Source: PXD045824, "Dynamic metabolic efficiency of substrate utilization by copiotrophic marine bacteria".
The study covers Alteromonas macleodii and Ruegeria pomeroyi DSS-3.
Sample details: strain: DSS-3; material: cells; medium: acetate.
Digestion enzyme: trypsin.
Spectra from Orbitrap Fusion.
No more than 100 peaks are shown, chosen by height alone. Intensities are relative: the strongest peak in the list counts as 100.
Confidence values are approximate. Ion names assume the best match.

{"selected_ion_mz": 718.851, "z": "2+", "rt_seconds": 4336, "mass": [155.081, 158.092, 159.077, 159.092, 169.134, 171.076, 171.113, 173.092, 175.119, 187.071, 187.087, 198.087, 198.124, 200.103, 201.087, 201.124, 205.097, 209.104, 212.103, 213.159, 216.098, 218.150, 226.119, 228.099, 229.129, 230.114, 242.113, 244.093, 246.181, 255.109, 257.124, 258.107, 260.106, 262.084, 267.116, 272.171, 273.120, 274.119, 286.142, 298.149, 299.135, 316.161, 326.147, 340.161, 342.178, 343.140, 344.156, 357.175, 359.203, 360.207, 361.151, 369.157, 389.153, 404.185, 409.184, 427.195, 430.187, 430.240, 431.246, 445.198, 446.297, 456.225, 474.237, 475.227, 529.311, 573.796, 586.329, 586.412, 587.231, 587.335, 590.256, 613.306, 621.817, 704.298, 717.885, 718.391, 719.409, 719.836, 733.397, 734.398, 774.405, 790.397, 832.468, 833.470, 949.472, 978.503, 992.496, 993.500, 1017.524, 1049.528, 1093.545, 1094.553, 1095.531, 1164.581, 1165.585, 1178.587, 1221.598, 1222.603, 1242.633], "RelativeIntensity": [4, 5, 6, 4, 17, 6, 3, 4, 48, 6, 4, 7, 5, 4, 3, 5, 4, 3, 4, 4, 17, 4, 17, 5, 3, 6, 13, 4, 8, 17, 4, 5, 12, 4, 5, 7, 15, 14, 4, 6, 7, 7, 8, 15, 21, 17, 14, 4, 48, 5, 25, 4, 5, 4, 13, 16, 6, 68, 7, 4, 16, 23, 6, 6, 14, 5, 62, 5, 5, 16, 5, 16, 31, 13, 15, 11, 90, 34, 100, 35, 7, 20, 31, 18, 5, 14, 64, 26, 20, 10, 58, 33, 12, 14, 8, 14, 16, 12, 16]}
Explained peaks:
| m/z | ion |
|---|---|
| 175.119 | y1 +R |
| 359.203 | y3 +PS |
| 430.240 | y4 +A |
| 529.311 | y5 +V |
| 586.329 | y6 +G |
| 733.397 | y7 +F |
| 832.468 | y8 +V |
| 992.496 | y9 +C(cam) |
| 1093.545 | y10 +T |
| 1164.581 | y11 +A |
| 1221.598 | y12 +G |
| 216.098 | b3 +SGA |
| 273.120 | b4 +G |
| 344.156 | b5 +A |
| 445.198 | b6 +T |
| 704.298 | b8 +C(cam)V |
| 158.092 | y1-NH3 |
| 342.178 | y3-NH3 |
| 573.796 | y11-H2O++ |
| 198.087 | b3-H2O |
| 255.109 | b4-H2O |
| 326.147 | b5-H2O |
| 427.195 | b6-H2O |
| 316.161 | a5 |
| 155.081 | int AT-H2O |
| 171.113 | int VA |
| 173.092 | int AT |
| 200.103 | int AGA |
| 205.097 | int FG |
| 212.103 | int GAT-H2O |
| 230.114 | int GAT |
| 257.124 | int GAGA |
| 260.106 | int C(cam)V |
| 262.084 | int TC(cam) |
| 343.140 | int TC(cam)V-H2O |
| 361.151 | int TC(cam)V |
| 360.207 | y3 iso1 |
| 431.246 | y4 iso1 |
| 587.335 | y6 iso1 |
| 734.398 | y7 iso1 |
| 833.470 | y8 iso1 |
| 993.500 | y9 iso1 |
| 1094.553 | y10 iso1 |
| 1165.585 | y11 iso1 |
| 1222.603 | y12 iso1 |
Hits:
* SGAGATC(cam)VFGVAPSR, high, 99%
Formula: C60H97N19O20S; Theoretical neutral mass: 1435.6878 Da; Bonds covered: 11 of 14; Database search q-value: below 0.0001; Source protein: Cupin family protein (SPO2947, Q5LPA1); Location: 103-117; Residues whose order the peaks leave open: S1-A3, P13-S14